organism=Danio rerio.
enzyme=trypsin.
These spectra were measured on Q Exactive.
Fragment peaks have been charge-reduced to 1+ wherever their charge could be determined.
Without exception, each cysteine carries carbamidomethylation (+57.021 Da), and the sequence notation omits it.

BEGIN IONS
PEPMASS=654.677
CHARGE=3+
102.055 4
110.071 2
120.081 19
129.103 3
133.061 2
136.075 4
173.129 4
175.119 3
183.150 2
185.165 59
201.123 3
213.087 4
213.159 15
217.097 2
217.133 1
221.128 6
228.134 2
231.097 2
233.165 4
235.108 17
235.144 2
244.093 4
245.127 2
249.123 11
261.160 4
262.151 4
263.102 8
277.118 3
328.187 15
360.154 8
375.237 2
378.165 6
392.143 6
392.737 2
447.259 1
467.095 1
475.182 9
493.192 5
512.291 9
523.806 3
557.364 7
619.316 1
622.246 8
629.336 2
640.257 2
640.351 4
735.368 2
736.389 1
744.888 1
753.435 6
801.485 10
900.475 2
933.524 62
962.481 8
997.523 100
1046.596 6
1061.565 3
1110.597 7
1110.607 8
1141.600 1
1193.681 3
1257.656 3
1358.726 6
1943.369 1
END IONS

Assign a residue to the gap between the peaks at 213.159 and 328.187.
Taking the difference yields 115.028, in agreement with aspartate (D), residue mass 115.027.

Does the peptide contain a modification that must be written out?
Yes, namely oxidation on M10.

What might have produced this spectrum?
  LVDFETFLPM[+15.9949]LQHISR: near certain, 99%

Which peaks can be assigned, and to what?
997.52 → y_8+
933.52 → y_8-CH4SO+
185.17 → a_2+
120.08 → imm. F
235.11 → int. DF-CO
328.19 → b_3+
213.16 → b_2+
249.12 → int. TF
512.29 → y_4+
1110.61 → y_9+
263.10 → int. DF
360.15 → int. FET-H2O
378.17 → int. FET
392.14 → int. DFE
1358.73 → y_11+
221.13 → int. TF-CO
753.44 → y_6+
493.19 → int. DFET
213.09 → int. ET-H2O
640.35 → y_5+
262.15 → y_2+
233.17 → int. FL-CO
102.06 → imm. E
173.13 → int. IS-CO
261.16 → int. FL
277.12 → int. FE
175.12 → y_1+
201.12 → int. IS
1193.68 → y_10-CH4SO+
1257.66 → y_10+
375.24 → y_3+
231.10 → int. ET
245.13 → y_2-NH3+
629.34 → y_10++
110.07 → imm. H
900.48 → y_7+

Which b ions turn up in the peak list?
b2 and b3.

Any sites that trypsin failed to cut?
The peptide contains none.

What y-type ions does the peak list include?
y1, y2, y3, y4, y5, y6, y7, y8, y9, y10 and y11.

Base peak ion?
The m/z 997.523 peak is y_8+, meaning the last 8 residues (PMLQHISR), charge 1+.